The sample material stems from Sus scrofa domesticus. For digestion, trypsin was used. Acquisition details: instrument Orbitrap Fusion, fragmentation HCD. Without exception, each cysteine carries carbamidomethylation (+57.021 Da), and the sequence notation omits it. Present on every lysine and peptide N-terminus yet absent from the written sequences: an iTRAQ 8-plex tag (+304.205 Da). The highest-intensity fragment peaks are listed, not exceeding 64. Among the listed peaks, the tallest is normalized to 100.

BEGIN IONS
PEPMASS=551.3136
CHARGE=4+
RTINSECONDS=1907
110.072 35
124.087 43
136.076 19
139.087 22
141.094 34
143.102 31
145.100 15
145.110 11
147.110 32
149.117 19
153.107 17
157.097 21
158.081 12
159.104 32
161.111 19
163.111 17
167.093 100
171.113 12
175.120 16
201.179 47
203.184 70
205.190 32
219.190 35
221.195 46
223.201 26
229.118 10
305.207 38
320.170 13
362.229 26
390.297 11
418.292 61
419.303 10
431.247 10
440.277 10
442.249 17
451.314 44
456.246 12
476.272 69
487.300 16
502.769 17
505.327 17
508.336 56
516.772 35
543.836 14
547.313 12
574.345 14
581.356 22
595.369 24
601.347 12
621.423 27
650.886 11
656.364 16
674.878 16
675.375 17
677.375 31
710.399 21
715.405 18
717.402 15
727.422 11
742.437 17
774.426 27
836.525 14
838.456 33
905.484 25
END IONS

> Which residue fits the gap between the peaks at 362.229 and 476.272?
Gap 114.043: asparagine (N), residue mass 114.043.

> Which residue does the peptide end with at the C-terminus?
That is arginine (R).

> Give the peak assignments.
110.072 is imm. H | 175.120 is y1 | 362.229 is b1 | 476.272 is b2 | 487.300 is y6^2+ | 543.836 is y7^2+ | 601.347 is y8^2+ | 650.886 is y9^2+ | 656.364 is b4-18 | 715.405 is y10^2+ | 836.525 is y5

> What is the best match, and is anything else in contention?
#1 GNPTVEVDLHTAKGR, probability 99%

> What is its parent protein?
Beta-enolase (ENO3, Q1KYT0), residues 16 to 30 (other genes whose proteins hold it: 5).

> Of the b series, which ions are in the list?
b1 and b2.